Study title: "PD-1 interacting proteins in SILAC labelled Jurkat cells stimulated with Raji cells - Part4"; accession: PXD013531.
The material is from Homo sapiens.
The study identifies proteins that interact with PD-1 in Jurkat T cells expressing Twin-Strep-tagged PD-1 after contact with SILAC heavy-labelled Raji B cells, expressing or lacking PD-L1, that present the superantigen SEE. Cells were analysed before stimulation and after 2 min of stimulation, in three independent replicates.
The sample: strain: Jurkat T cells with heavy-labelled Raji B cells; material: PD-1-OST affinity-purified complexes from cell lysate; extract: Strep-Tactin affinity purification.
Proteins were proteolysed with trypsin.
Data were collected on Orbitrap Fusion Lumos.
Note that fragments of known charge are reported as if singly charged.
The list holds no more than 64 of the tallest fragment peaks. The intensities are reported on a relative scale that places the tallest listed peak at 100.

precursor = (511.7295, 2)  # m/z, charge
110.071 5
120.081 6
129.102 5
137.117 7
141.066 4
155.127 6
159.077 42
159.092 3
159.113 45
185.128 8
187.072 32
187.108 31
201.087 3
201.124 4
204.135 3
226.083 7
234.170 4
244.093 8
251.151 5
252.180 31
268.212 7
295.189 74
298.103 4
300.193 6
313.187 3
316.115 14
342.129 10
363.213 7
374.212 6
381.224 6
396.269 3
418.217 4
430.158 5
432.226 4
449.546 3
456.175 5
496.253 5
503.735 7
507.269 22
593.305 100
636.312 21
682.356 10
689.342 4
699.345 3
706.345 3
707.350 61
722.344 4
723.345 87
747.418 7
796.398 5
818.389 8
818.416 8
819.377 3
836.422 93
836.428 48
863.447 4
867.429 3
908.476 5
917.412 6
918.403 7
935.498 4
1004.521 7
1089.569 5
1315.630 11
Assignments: {"155.127": "y1", "252.180": "y2", "381.224": "y3", "496.253": "y4", "593.305": "y5", "707.350": "y6", "187.072": "b2", "316.115": "b3", "430.158": "b4", "137.117": "y1-H2O", "234.170": "y2-H2O", "363.213": "y3-H2O", "689.342": "y6-H2O", "298.103": "b3-H2O", "159.077": "a2", "342.129": "internal PDE", "456.175": "internal ENPD"}
Candidate: DAENPDEPK[+8.0142] [99%]
Elemental formula: C35[13C]6H63N9[15N]2O19
Mass error: +0.1 ppm
Taxon: Homo sapiens
Order not shown by the fragments: D1-A2